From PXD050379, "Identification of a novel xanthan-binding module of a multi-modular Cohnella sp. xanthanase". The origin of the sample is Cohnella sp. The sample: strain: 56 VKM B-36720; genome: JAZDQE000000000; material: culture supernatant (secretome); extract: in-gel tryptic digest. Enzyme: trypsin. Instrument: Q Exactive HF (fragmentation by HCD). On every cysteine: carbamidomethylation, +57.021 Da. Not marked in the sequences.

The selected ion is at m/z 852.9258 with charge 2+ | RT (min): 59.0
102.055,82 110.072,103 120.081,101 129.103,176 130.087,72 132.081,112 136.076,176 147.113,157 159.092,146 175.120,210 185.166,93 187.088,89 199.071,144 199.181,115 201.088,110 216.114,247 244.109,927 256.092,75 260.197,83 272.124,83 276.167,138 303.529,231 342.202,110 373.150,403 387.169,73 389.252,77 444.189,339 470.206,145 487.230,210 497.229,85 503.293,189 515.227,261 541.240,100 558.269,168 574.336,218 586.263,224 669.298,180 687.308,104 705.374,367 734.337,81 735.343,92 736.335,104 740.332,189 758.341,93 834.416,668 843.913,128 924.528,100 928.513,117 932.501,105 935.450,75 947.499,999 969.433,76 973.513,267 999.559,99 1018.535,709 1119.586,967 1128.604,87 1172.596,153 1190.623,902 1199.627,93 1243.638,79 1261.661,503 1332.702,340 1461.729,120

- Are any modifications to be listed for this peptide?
  No reportable modification.

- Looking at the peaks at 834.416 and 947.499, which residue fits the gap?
  It works out to 113.083, which fits leucine or isoleucine (L/I) (residue mass 113.084).

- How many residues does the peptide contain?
  16 residues in total.

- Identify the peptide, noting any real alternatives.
  GWEAAATAIEMANLTR
Match probability: 99%

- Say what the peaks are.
  y8 at 947.499, y10 at 1119.586, b2 at 244.109, y11 at 1190.623, y9 at 1018.535, y7 at 834.416, y12 at 1261.661, b3 at 373.150, y6 at 705.374, y13 at 1332.702, b4 at 444.189, b5 at 515.227, a2 at 216.114, b6 at 586.263, y5 at 574.336, y1 at 175.120, a5 at 487.230, y4 at 503.293, b8-H2O at 740.332, b7-H2O at 669.298, a6 at 558.269, imm. W at 159.092, y2 at 276.167, p-H2O++ at 843.913, y14 at 1461.729, internal EA at 201.088, b7 at 687.308, b8 at 758.341, internal EAA at 272.124, imm. E at 102.055, y12-H2O at 1243.638, y3 at 389.252, internal WEA at 387.169